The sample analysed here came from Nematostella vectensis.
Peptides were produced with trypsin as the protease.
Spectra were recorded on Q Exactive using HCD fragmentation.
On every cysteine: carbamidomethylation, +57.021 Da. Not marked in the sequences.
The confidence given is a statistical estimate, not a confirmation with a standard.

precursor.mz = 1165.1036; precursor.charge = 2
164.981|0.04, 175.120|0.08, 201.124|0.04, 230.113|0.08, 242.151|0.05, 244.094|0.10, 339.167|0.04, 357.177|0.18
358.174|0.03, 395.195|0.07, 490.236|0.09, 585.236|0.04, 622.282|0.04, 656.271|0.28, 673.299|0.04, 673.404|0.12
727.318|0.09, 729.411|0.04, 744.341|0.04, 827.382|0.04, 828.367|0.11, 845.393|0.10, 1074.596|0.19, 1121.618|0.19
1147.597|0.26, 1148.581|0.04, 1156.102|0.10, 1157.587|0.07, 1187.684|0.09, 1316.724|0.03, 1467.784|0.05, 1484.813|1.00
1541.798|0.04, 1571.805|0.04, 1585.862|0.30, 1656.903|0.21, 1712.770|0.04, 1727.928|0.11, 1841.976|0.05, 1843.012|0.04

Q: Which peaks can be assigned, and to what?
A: 175.120 = y1 +R; 673.404 = y6; 1074.596 = y10; 1187.684 = y11 +I; 1316.724 = y12 +E; 1484.813 = y14 +PA; 1585.862 = y15 +T; 1656.903 = y16 +A; 1727.928 = y17 +A; 1841.976 = y18 +N; 244.094 = b2 +QD; 357.177 = b3 +L; 673.299 = b6 +MNA; 744.341 = b7 +A; 845.393 = b8 +T; 1467.784 = y14-NH3; 339.167 = b3-H2O; 585.236 = b5-NH3; 656.271 = b6-NH3; 727.318 = b7-NH3; 827.382 = b8-H2O; 828.367 = b8-NH3; 1156.102 = parent-H2O^2+; 201.124 = int. IS; 358.174 = int. NAAT

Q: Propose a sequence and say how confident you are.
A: QDLMNAATPAEISSNLGLNTIR
Estimated confidence: confident, 99%
Could also be: none in contention

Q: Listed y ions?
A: y1, y6, y10, y11, y12, y14, y15, y16, y17 and y18.

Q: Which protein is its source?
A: ADP-ribosylation factor-like protein 3 (NEMVEDRAFT_v1g218041, A7SVC4), residues 129 to 150; the same sequence is also encoded elsewhere (other genes: 1).

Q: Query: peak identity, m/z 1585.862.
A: m/z 1585.862 is assigned as y15, that is, the last 15 residues (TPAEISSNLGLNTIR), charge 1+.